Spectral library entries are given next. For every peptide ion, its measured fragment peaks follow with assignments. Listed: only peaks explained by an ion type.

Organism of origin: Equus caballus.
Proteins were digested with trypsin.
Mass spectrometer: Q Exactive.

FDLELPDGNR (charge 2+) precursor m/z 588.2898
[158.093,210] <y1-NH3>
[175.119,553] <y1>
[235.108,319] <a2>
[263.103,541] <b2>
[346.183,999] <y3>
[358.161,83] <int DLE>
[376.186,197] <b3>
[461.209,67] <y4>
[505.227,83] <b4>
[541.237,126] <y5-NH3>
[558.263,944] <y5>
[671.348,383] <y6>
[800.388,201] <y7>
[913.478,165] <y8>
How sure: very high, 99%

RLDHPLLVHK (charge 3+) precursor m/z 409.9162
[130.087,387] <y1-NH3>
[147.113,379] <y1>
[266.161,213] <y2-H2O>
[284.172,259] <y2>
[324.228,109] <int PLL>
[350.220,92] <int LVH>
[366.710,63] <b6^2>
[368.193,112] <b3-NH3>
[385.220,999] <b3>
[494.283,76] <a4>
[496.324,90] <y4>
[522.279,578] <b4>
How sure: very high, 99%

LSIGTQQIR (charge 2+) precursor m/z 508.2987
[143.118,133] <int IG-CO>
[158.092,213] <y1-NH3>
[171.113,102] <int IG>
[173.129,832] <a2>
[175.119,999] <y1>
[183.113,145] <b2-H2O>
[201.123,372] <b2>
[271.176,111] <y2-NH3>
[288.203,85] <y2>
[416.261,97] <y3>
[544.320,135] <y4>
[645.366,180] <y5>
[684.376,174] <y6-H2O>
[702.390,957] <y6>
[815.474,312] <y7>
[884.489,80] <y8-H2O>
[902.509,190] <y8>
How sure: very high, 99%

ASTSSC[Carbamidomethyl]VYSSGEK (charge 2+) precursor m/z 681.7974
[130.087,229] <y1-NH3>
[131.082,251] <a2>
[133.043,180] <imm(C(cam))>
[136.076,225] <imm(Y)>
[141.066,101] <b2-H2O>
[147.113,291] <y1>
[157.061,70] <int SS-H2O>
[159.077,366] <b2>
[161.092,282] <int ST-CO>
[171.076,564] <int ST-H2O>
[175.072,41] <int SS>
[187.071,74] <int GE>
[189.087,226] <int ST>
[232.111,169] <int C[Carbamidomethyl]V-CO>
[242.114,404] <b3-H2O>
[248.070,137] <int SC[Carbamidomethyl]>
[258.145,109] <y2-H2O>
[260.106,132] <int C[Carbamidomethyl]V>
[274.103,70] <int SGE>
[317.092,86] <int SSC[Carbamidomethyl]-H2O>
[329.146,108] <b4-H2O>
[333.177,279] <y3>
[335.102,68] <int SSC[Carbamidomethyl]>
[347.138,98] <int SC[Carbamidomethyl]V>
[361.135,72] <int SSGE>
[420.209,420] <y4>
[489.232,68] <y5-H2O>
[507.242,714] <y5>
[670.304,999] <y6>
[769.374,466] <y7>
[929.404,385] <y8>
[1016.436,333] <y9>
[1103.466,332] <y10>
[1204.514,76] <y11>
How sure: very high, 99%

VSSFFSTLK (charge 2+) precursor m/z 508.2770
[130.087,388] <y1-NH3>
[147.113,669] <y1>
[159.113,999] <a2>
[169.097,332] <b2-H2O>
[187.108,445] <b2>
[187.144,101] <int TL-CO>
[197.128,121] <int TL-H2O>
[207.113,567] <int SF-CO>
[215.139,313] <int TL>
[217.097,80] <int SF-H2O>
[235.108,385] <int SF>
[242.186,170] <y2-H2O>
[256.129,150] <b3-H2O>
[260.197,734] <y2>
[267.149,149] <int FF-CO>
[295.143,114] <int FF>
[304.129,220] <int SSF-H2O>
[318.144,262] <int FST-H2O>
[322.140,142] <int SSF>
[336.154,112] <int FST>
[361.245,366] <y3>
[364.165,127] <int SFF-H2O>
[382.176,148] <int SFF>
[430.266,78] <y4-H2O>
[448.277,486] <y4>
[469.208,107] <int SSFF>
[595.345,557] <y5>
[742.413,200] <y6>
[829.446,351] <y7>
[916.477,419] <y8>
How sure: very high, 99%

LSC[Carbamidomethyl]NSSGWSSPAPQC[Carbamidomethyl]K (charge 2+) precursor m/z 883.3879
[130.087,83] <y1-NH3>
[133.043,384] <imm(C(cam))>
[147.113,111] <y1>
[159.092,72] <imm(W)>
[173.129,105] <a2>
[201.124,41] <b2>
[202.083,40] <int NS>
[226.119,179] <int PQ>
[230.060,42] <int SC[Carbamidomethyl]-H2O>
[248.070,99] <int SC[Carbamidomethyl]>
[275.082,173] <int C[Carbamidomethyl]N>
[307.144,462] <y2>
[343.143,140] <b3-H2O>
[344.103,40] <int SC[Carbamidomethyl]N-H2O>
[362.113,133] <int SC[Carbamidomethyl]N>
[386.150,146] <int PQC[Carbamidomethyl]>
[417.191,71] <y3-H2O>
[532.256,999] <y4>
[603.291,69] <y5>
[700.345,377] <y6>
[787.378,165] <y7>
[874.411,194] <y8>
[1060.486,68] <y9>
[1117.518,116] <y10>
[1291.568,67] <y12>
How sure: very high, 99%